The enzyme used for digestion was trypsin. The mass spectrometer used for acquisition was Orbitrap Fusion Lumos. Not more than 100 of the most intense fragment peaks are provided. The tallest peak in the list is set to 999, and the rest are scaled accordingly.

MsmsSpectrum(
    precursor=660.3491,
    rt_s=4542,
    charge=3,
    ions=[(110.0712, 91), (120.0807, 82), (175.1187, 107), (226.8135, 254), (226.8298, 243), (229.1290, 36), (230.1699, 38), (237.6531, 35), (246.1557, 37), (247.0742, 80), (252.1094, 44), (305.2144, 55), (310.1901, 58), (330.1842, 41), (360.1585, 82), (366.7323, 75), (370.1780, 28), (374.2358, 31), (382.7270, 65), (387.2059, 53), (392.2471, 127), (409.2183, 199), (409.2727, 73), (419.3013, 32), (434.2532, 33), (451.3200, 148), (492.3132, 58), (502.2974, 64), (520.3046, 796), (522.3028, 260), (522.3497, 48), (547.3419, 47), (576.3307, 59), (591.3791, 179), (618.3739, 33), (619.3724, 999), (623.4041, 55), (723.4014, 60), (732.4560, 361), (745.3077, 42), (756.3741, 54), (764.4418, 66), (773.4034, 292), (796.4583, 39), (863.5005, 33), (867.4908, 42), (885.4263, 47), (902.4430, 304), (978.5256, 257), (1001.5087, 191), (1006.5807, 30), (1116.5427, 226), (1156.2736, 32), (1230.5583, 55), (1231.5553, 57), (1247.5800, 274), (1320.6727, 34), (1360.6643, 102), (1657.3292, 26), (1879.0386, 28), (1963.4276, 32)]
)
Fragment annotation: 110.0712 Imm-H, 175.1187 y1, 229.1290 y2-NH3, 246.1557 y2, 247.0742 internal-MD, 252.1094 internal-NH, 305.2144 whole tag, 330.1842 y5^2, 360.1585 internal-IMD, 387.2059 y6^2, 392.2471 b1, 409.2183 y3, 492.3132 a2, 502.2974 b2-H2O, 520.3046 b2, 522.3028 y4, 591.3791 a3, 619.3724 b3, 732.4560 b4, 756.3741 y6-NH3, 773.4034 y6, 863.5005 b5, 885.4263 y7-NH3, 902.4430 y7, 978.5256 b6, 1001.5087 y8, 1116.5427 y9, 1230.5583 y10-NH3, 1231.5553 y10-NH3 iso1, 1247.5800 y10, 1320.6727 b9, 1360.6643 y11
Sequence: [TMTpro]-SQVIMDVENHLYAR
Match probability: 0.65
Competing matches: [TMTpro]-SQVIMDVENHIYAR (0.35)
I/L variants: identical fragment masses.
Measured neutral mass: 1978.025 Da